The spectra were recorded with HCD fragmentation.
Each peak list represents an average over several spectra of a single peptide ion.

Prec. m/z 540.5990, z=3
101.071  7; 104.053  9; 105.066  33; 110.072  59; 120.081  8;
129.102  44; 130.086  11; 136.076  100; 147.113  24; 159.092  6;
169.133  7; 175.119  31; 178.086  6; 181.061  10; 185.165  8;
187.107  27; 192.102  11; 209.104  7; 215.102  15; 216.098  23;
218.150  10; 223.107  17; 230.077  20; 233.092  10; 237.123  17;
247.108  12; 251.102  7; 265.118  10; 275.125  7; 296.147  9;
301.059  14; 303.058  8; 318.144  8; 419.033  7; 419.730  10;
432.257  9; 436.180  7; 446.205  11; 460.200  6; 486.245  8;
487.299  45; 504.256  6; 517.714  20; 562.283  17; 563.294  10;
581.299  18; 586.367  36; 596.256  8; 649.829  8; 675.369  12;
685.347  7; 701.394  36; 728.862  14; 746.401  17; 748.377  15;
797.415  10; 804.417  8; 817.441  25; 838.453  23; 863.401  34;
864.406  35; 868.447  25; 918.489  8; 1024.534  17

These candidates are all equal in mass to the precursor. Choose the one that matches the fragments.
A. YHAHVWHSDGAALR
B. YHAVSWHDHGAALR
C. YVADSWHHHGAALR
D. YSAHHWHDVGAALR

Answer: D, YSAHHWHDVGAALR. b and y ions with a match: 3 for A, 3 for B, 3 for C and 15 for D.

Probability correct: 99%
Fragment annotation:
imm(Y)	136.076
imm(H)	110.072
y5	487.299
y6	586.367
y7	701.394
y1	175.119
DV-CO internal	187.107
y8	838.453
b8^2	517.714
y10^2	581.299
a2	223.107
y9	1024.534
DV internal	215.102
y13^2	728.862
y8^2	419.730
b2-H2O	233.092
y13^3	486.245
y11^2	649.829
b5	596.256
y12^2	685.347
b2	251.102
AH internal	209.104
HH internal	275.125
imm(W)	159.092
y9-NH3^2	504.256
b7^2	460.200